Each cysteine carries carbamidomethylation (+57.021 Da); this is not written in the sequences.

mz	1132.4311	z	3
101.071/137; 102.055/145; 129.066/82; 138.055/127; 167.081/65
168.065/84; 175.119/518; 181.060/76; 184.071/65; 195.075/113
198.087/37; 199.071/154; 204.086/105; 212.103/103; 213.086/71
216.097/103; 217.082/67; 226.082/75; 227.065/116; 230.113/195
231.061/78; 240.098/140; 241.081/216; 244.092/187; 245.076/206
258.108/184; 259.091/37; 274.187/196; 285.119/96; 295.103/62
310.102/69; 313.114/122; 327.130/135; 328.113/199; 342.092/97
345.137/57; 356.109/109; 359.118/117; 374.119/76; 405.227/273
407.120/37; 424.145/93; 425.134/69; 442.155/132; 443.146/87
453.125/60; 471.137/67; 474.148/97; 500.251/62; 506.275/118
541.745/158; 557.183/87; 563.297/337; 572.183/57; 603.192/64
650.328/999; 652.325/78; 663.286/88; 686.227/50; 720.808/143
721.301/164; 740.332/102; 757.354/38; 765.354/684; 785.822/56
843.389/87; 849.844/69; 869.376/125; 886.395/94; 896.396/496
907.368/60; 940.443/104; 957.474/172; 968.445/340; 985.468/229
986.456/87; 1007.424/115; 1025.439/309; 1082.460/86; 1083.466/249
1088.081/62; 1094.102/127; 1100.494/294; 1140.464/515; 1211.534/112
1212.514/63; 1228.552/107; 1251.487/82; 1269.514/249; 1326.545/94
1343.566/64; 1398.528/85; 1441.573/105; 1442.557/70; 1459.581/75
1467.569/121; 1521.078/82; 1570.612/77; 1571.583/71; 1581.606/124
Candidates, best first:
* QESQQREVDQDDEENS[+79.9663]EEDEMDSGTMVR (0.99)
Modified residues: phosphorylation on S16
Monoisotopic mass: 3394.2722 Da
Precursor error: -0.2 ppm
Explained intensity: 74%
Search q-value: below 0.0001
Measured neutral mass: 3394.271 Da
Order taken from the database: Q1-E2, Q4-R6, D11-E17
Ion assignments:
175.119,y1
274.187,y2
405.227,y3
506.275,y4
563.297,y5
650.328,y6
765.354,y7
896.396,y8
1025.439,y9
1140.464,y10
1269.514,y11
258.108,b2
345.137,b3
757.354,b6
886.395,b7
985.468,b8
1100.494,b9
1228.552,b10
1007.424,y9-H2O
1251.487,y11-H2O
1467.569,y13-H3PO4
1581.606,y14-H3PO4
240.098,b2-H2O
241.081,b2-NH3
327.130,b3-H2O
328.113,b3-NH3
740.332,b6-NH3
869.376,b7-NH3
968.445,b8-NH3
1083.466,b9-NH3
541.745,b9-H2O^2
1211.534,b10-NH3
1326.545,b11-NH3
663.286,b11-H2O^2
1441.573,b12-NH3
720.808,b12-H2O^2
1570.612,b13-NH3
785.822,b13-NH3^2
849.844,b14-H2O^2
101.071,a1
230.113,a2
957.474,a8
198.087,internal SQ-H2O
199.071,internal ES-H2O
216.097,internal SQ
217.082,internal ES
227.065,internal DE-H2O
231.061,internal DD
244.092,internal DQ
245.076,internal DE
259.091,internal EE
356.109,internal DEE-H2O
359.118,internal DQD
374.119,internal DEE
474.148,internal DQDD
102.055,Imm-E

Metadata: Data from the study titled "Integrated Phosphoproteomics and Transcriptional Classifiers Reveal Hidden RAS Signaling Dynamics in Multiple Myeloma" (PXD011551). The sample under study is from Homo sapiens. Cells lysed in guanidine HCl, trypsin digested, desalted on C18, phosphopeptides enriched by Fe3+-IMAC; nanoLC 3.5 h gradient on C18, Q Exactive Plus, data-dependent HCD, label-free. Experimental condition: health: multiple myeloma; strain: AMO-1; extract: phosphopeptide enrichment (Fe3+-IMAC). The digesting enzyme was trypsin. Precursors were fragmented using HCD; instrument: Q Exactive Plus.